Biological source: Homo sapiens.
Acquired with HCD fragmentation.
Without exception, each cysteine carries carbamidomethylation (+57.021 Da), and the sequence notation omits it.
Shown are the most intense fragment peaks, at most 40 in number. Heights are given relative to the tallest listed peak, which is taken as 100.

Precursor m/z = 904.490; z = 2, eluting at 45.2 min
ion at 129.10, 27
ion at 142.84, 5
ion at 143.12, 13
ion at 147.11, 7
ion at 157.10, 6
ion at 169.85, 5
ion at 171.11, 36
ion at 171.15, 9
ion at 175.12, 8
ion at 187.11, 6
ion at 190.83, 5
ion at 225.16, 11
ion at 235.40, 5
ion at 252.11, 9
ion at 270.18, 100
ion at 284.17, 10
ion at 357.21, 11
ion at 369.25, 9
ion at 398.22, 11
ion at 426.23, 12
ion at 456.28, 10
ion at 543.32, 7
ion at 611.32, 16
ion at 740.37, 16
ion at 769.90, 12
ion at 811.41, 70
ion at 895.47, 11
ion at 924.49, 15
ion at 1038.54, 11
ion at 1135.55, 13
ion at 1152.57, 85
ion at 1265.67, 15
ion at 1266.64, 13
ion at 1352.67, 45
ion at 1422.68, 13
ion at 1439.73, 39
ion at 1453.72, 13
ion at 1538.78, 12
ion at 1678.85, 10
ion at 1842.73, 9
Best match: GLVVSSINNIAENVNHK 0.99
Modifications: none
Chemical formula: C77H130N24O26
Calculated mass: 1806.9588 Da
Bond coverage: 14 of 16
Protein: Cobalamin binding intrinsic factor (CBLIF, P27352)
Position in protein: 367-383
Measured neutral mass: 1806.965 Da
Labelled peaks: y1-H2O 129.10 | a2 143.12 | y1 147.11 | b2 171.11 | internal VS 187.11 | internal NH 252.11 | b3 270.18 | y2 284.17 | b4 369.25 | y3 398.22 | b5 456.28 | b6 543.32 | y5 611.32 | y6 740.37 | y14^2 769.90 | y7 811.41 | precursor-H2O^2 895.47 | y8 924.49 | y9 1038.54 | y10-NH3 1135.55 | y10 1152.57 | y11 1265.67 | y13-NH3 1422.68 | y13 1439.73 | y14 1538.78